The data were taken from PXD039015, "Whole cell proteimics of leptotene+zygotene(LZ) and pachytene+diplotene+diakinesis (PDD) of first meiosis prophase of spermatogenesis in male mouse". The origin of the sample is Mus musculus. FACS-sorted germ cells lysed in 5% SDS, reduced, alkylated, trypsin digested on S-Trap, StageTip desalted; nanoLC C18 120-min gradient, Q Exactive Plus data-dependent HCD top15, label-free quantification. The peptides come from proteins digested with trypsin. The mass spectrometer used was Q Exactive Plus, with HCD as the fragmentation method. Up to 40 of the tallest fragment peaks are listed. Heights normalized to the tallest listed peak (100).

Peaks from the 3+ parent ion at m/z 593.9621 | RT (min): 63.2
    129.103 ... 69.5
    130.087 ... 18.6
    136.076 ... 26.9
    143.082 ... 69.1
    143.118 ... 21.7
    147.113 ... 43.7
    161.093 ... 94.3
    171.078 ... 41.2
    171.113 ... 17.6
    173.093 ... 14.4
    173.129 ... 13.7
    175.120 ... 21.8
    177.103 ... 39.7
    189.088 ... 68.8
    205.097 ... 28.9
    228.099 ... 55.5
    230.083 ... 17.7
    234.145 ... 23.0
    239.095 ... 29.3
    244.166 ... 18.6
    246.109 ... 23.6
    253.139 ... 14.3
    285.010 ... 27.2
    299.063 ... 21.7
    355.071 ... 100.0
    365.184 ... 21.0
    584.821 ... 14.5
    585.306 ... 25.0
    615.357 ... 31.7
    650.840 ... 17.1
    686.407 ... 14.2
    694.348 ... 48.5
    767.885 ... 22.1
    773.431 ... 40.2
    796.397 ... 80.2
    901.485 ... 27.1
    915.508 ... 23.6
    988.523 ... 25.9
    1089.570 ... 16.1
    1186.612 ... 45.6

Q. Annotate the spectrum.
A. 129.103 [y1-H2O], 130.087 [y1-NH3], 147.113 [y1], 161.093 [a2], 171.078 [b2-H2O], 177.103 [int GF-CO], 189.088 [b2], 205.097 [int GF], 228.099 [b3-H2O], 244.166 [y2], 246.109 [b3], 585.306 [y11-NH3^2], 615.357 [y5], 650.840 [y12^2], 686.407 [y6], 694.348 [y13^2], 767.885 [y14^2], 773.431 [y7], 796.397 [y15^2], 901.485 [y8], 988.523 [y9], 1089.570 [y10], 1186.612 [y11]

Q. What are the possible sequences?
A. STGFSNPTSQSASQRPK
Chance of being right: 0.99
Alternative assignments: none in contention

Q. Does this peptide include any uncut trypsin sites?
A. None present.

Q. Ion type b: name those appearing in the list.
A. b2 and b3.

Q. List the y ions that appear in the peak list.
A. y1, y2, y5, y6, y7, y8, y9, y10, y11, y12, y13, y14 and y15.

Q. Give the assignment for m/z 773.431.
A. m/z 773.431 corresponds to y7, i.e. the last 7 residues (SASQRPK), charge 1+.